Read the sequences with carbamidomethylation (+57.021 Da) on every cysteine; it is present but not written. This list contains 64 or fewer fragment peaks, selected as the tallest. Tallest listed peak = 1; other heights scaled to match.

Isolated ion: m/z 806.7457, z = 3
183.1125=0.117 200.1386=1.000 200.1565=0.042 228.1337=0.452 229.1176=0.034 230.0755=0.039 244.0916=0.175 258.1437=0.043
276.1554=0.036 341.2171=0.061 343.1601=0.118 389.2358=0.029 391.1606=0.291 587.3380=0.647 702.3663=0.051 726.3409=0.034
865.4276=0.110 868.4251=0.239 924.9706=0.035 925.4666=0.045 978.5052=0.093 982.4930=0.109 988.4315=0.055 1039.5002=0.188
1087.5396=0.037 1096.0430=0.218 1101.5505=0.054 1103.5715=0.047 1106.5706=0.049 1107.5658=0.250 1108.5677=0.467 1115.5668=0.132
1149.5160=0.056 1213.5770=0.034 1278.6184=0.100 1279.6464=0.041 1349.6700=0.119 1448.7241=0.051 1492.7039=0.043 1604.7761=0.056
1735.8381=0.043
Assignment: NIIDNLGTEVAYHLYDPTIEK
Posterior probability: 99%
Matched intensity: 67%
Bonds covered: 14 of 20
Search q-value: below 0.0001
Source protein: Large ribosomal subunit protein bL19m (NEZAVI_LOCUS11695, A0A9P0HJ24)
Measured neutral mass: 2417.215 Da
Ion assignments: 200.1386 (a(2)+); 587.3380 (y(5)+); 228.1337 (b(2)+); 868.4251 (y(15)++); 1096.0430 (y(19)++); 1039.5002 (y(18)++); 1115.5668 (y(9)+); 1349.6700 (y(11)+); 343.1601 (int IDN); 865.4276 (y(7)+); 1278.6184 (y(10)+); 978.5052 (y(8)+); 341.2171 (b(3)+); 1448.7241 (y(12)+); 702.3663 (y(6)+); 925.4666 (y(16)++ 13C); 1735.8381 (y(15)+); 258.1437 (y(2)-H2O+); 230.0755 (int DN); 1087.5396 (y(19)-NH3++); 276.1554 (y(2)+); 924.9706 (y(16)++); 229.1176 (int ID); 389.2358 (y(3)+)

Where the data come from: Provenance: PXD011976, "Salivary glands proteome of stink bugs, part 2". The biological material was derived from Nezara viridula. Experimental condition: material: salivary glands; sex and stage: mature female; extract: soluble protein extract, trypsin digest. Cleavage enzyme: trypsin. Acquisition was done on Q Exactive Plus.